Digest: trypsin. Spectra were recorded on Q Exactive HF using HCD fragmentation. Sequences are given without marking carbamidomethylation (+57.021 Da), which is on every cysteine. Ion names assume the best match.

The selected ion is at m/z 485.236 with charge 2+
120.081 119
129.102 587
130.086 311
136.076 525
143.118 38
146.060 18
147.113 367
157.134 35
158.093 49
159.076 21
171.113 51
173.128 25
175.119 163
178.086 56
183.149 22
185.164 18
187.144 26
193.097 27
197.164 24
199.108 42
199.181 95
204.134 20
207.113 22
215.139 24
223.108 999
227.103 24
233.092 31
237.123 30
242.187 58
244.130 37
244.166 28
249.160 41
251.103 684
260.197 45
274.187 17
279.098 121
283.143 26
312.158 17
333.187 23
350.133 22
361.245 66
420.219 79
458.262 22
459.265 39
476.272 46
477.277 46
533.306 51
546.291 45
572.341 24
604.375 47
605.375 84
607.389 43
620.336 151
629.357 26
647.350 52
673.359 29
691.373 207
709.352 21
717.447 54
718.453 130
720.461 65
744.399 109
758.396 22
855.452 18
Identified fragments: 175.119 [y1+ +R] | 333.187 [y3+ +GT] | 420.219 [y4+ +S] | 533.306 [y5+ +L] | 620.336 [y6+ +S] | 691.373 [y7+ +A] | 279.098 [b2+ +DY] | 350.133 [b3+ +A] | 158.093 [y1-NH3+] | 673.359 [y7-H2O+] | 251.103 [a2+] | 136.076 [immonium Y]
Possible sequences:
#1 DYASLSGTR (99%)
Mods: none | Chemical formula: C40H64N12O16 | Calculated mass: 968.4563 Da | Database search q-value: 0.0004 | Residues the ladder does not order: D1-Y2, G7-T8